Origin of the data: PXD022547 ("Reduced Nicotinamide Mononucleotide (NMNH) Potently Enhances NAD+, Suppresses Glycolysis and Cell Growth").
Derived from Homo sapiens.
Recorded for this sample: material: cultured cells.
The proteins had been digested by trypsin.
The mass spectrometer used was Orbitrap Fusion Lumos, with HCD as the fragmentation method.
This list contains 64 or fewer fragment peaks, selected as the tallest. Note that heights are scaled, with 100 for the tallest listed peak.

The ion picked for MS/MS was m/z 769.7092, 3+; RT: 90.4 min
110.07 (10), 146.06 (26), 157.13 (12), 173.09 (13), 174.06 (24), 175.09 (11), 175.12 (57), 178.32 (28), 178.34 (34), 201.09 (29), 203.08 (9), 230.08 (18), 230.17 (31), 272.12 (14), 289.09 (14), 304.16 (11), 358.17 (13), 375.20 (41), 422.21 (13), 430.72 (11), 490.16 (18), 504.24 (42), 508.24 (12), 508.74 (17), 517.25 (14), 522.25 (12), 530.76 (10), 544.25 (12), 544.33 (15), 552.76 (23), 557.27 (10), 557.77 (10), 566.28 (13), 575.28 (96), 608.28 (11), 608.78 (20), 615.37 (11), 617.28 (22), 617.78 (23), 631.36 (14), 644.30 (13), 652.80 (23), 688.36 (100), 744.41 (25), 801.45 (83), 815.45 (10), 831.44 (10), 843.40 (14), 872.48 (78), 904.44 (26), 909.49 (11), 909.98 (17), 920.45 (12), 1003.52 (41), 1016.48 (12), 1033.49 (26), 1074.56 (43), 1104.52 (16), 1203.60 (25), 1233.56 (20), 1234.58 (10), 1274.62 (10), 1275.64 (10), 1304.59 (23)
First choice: (ac)-MDNSGK(tmt)EAEAMALLAEAER
Estimated probability: 99%
Precursor mass error: -1.2 ppm | Matched intensity: 82% | Precursor neutral mass: 2306.106 Da | Order taken from the database: N3-S4, G5-K6
Peaks accounted for: 175.12 -> y(1); 304.16 -> y(2); 375.20 -> y(3); 504.24 -> y(4); 575.28 -> y(5); 688.36 -> y(6); 801.45 -> y(7); 872.48 -> y(8); 1003.52 -> y(9); 1074.56 -> y(10); 1203.60 -> y(11); 909.49 -> y(15)(2+); 174.06 -> b(1); 289.09 -> b(2); 490.16 -> b(4); 904.44 -> b(6); 1033.49 -> b(7); 517.25 -> b(7)(2+); 1104.52 -> b(8); 552.76 -> b(8)(2+); 1233.56 -> b(9); 617.28 -> b(9)(2+); 1304.59 -> b(10); 652.80 -> b(10)(2+); 358.17 -> y(3)-NH3; 557.27 -> y(5)-H2O; 508.24 -> b(7)-H2O(2+); 508.74 -> b(7)-NH3(2+); 544.25 -> b(8)-NH3(2+); 608.28 -> b(9)-H2O(2+); 608.78 -> b(9)-NH3(2+); 644.30 -> b(10)-NH3(2+); 146.06 -> a(1); 173.09 -> internal-EA-CO; 175.09 -> internal-AM-CO; 201.09 -> internal-EA; 203.08 -> internal-AM; 230.08 -> internal-DN; 272.12 -> internal-AEA; 544.33 -> internal-GK(tmt)E; 615.37 -> internal-GK(tmt)EA; 631.36 -> internal-SGK(tmt)E; 230.17 -> tag ion; 617.78 -> b(9)(2+) isotope; 909.98 -> y(15)(2+) isotope